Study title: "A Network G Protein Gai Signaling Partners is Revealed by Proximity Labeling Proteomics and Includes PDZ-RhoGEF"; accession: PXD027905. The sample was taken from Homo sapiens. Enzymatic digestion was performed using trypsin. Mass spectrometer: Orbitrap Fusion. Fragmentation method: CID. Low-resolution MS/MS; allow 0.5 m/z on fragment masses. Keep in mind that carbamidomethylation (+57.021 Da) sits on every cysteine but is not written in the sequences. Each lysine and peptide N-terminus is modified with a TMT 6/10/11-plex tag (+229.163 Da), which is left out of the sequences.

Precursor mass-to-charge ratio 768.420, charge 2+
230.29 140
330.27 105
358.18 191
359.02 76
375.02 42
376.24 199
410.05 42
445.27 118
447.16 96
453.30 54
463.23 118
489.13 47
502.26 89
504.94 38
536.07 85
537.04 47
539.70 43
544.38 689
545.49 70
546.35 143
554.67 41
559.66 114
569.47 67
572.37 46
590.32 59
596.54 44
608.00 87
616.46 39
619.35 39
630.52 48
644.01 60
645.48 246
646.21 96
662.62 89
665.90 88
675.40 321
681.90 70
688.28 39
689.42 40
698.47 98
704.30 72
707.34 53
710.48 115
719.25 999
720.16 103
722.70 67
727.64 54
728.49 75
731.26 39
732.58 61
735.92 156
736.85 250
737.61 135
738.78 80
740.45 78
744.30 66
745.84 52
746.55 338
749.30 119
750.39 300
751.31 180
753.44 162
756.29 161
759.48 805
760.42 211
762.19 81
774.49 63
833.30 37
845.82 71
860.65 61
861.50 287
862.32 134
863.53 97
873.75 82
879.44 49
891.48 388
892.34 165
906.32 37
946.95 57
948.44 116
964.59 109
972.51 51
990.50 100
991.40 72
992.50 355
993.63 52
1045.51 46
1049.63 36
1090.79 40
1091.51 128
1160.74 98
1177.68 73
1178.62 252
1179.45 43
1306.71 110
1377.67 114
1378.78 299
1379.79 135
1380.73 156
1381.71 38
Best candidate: QSTESETPAK
Match confidence: confident, 99%
Modified residues: only the fixed ones
Molecular formula: C59[13C]8H112N14[15N]2O24
Monoisotopic mass: 1534.8244 Da
Share of listed intensity explained: 39%
Backbone bonds with an ion: 8 of 9
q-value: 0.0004
Source protein: GRB2-associated-binding protein 1 (GAB1, Q13480)
Residues: 682-691
Organism: Homo sapiens
Observed mass: 1534.825 Da
Order taken from the database: P8-A9
Labelled peaks:
376.24 → y1
544.38 → y3
645.48 → y4
774.49 → y5
861.50 → y6
990.50 → y7
1091.51 → y8
1178.62 → y9
358.18 → b1
445.27 → b2
546.35 → b3
675.40 → b4
891.48 → b6
992.50 → b7
972.51 → y7-H2O
744.30 → b5-H2O
330.27 → a1
759.48 → precursor-H2O++
545.49 → y3 iso1
862.32 → y6 iso1
892.34 → b6 iso1
991.40 → y7 iso1
993.63 → b7 iso1
1179.45 → y9 iso1